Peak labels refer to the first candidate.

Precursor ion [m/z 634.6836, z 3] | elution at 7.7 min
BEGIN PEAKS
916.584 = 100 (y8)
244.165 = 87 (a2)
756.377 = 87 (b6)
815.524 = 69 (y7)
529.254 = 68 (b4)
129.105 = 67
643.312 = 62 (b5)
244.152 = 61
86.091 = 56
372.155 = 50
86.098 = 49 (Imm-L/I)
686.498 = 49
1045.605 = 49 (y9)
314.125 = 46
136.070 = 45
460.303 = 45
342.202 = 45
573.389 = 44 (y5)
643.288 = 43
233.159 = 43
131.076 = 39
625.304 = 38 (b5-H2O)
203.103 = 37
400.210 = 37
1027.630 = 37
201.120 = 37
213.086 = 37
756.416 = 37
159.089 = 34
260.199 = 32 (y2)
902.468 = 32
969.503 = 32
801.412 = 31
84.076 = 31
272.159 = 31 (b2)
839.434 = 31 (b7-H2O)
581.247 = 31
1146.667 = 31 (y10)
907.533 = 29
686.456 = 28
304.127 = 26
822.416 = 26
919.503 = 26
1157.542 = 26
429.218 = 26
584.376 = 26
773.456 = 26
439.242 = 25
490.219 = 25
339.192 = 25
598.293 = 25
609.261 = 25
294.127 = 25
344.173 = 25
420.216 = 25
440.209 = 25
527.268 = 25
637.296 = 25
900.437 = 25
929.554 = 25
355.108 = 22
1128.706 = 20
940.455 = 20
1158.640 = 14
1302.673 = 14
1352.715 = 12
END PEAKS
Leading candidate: [Carbamidomethyl]-TLQENITETELLSLIK
Estimated probability: 0.70
Precursor neutral mass: 1901.029 Da

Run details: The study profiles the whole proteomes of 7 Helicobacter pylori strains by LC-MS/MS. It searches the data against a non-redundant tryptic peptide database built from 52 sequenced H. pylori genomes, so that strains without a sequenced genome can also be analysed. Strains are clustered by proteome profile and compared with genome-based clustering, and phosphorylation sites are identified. Sample details: organism: Helicobacter pylori. Digested with trypsin.